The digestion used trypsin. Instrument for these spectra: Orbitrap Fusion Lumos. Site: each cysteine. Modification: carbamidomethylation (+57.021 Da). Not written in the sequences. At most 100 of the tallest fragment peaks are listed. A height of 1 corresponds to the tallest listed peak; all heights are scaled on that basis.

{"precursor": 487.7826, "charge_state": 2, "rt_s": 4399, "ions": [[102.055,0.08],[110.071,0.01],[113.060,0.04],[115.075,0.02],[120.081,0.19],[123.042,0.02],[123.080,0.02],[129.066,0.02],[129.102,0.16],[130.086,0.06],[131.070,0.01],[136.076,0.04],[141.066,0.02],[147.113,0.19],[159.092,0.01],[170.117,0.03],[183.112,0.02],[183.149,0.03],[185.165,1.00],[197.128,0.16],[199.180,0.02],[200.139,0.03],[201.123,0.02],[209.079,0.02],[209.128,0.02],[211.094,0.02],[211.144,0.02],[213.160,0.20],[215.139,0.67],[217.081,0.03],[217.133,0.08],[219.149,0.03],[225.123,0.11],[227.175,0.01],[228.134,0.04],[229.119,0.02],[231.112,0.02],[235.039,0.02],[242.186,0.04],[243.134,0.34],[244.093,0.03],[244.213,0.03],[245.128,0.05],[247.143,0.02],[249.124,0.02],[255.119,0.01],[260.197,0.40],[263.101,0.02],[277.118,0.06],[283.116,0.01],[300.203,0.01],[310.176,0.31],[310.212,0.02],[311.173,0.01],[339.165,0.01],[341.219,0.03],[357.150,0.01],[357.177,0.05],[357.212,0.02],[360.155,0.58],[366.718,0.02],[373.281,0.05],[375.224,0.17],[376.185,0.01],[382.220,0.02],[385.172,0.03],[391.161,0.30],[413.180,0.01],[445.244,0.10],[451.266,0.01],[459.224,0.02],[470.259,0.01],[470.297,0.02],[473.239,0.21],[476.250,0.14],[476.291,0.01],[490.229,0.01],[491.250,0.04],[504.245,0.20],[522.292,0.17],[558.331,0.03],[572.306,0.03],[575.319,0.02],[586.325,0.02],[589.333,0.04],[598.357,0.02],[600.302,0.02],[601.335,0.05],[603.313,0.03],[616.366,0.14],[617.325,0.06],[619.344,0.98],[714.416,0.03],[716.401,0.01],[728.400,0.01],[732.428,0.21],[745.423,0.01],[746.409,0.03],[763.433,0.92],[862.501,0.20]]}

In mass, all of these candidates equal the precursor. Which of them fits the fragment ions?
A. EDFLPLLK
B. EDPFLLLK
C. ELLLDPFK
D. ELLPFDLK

Best fit: D
b and y ions matched to peaks: 3 for A, 3 for B, 6 for C and 9 for D.

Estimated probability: 0.99
Fragment assignments: 102.055: a1, 120.081: F immonium, 129.102: y1-18, 130.086: y1-17, 147.113: y1, 183.149: int LP-28, 199.180: int LL-28, 201.123: int DL-28, 211.144: int LP, 215.139: a2, 217.133: int PF-28, 225.123: b2-18, 227.175: int LL, 229.119: int DL, 242.186: y2-18, 243.134: b2, 245.128: int PF, 260.197: y2, 263.101: int FD, 310.176: y5(2+), 357.212: y3-18, 360.155: int PFD, 366.718: y6(2+), 375.224: y3, 376.185: int FDL, 473.239: int LPFD, 522.292: y4, 601.335: y5-18, 619.344: y5, 714.416: y6-18, 732.428: y6
Likely interfering peptide: LVFENLLK, charge 2, m/z 488.30; its peaks: 213.160: b2, 373.281: y3, 603.313: b5, 616.366: y5, 716.401: b6, 763.433: y6, 862.501: y7